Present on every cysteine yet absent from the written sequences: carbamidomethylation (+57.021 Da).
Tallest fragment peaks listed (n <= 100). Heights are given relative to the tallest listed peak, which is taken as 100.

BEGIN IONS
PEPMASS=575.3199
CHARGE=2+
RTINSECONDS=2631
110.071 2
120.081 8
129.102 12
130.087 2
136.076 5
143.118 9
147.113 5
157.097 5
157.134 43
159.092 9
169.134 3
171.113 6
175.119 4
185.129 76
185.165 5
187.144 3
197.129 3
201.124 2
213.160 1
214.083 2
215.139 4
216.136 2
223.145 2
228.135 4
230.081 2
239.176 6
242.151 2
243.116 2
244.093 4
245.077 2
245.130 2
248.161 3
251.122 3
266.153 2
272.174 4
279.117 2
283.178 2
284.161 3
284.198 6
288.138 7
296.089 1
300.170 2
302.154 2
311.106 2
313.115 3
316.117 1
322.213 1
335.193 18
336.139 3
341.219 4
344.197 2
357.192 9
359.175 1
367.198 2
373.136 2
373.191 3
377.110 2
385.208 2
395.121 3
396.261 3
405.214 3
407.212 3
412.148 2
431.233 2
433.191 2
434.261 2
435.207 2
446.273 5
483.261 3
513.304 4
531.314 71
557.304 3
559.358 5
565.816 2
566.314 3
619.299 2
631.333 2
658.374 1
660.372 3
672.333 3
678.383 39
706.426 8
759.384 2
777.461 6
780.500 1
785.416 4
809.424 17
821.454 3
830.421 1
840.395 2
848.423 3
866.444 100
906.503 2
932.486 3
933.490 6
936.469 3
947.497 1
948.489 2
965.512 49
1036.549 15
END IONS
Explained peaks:
120.08,F immonium
129.10,y1-18
130.09,y1-17
143.12,internal AV-28
147.11,y1
157.10,internal VG
157.13,a2
169.13,internal PV-28
171.11,internal AV
185.13,b2
197.13,internal PV
228.14,internal AVG
245.13,internal FP
248.16,y2
251.12,internal MF-28
279.12,internal MF
284.16,internal PVS
284.20,b3
288.14,internal VGM
335.19,y3
336.14,internal GMF
341.22,b4
344.20,internal FPV
359.18,internal AVGM
385.21,internal PVST
405.21,y7^2
431.23,internal FPVS
433.19,internal GMFP
434.26,y4
435.21,internal VGMF
483.26,y9^2
513.30,y5-18
531.31,y5
566.31,p-18^2
660.37,y6-18
678.38,y6
809.42,y7
866.44,y8
947.50,y9-18
948.49,y9-17
965.51,y9
1036.55,y10
Peptide: LAVGMFPVSTK
Estimated probability: 99%
Modified residues: none
Precursor error: -1.0 ppm
Intensity explained: 76%
Bonds covered: 10 of 10
Observed mass: 1148.625 Da
Order taken from the database: none

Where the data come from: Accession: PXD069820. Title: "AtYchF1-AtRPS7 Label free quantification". The sample originates from Arabidopsis thaliana. Sample conditions: material: whole seedlings; time: 11 days old. Peptides were generated by digestion with trypsin. The fragmentation method was HCD, and the measurements were made on Orbitrap Fusion Lumos.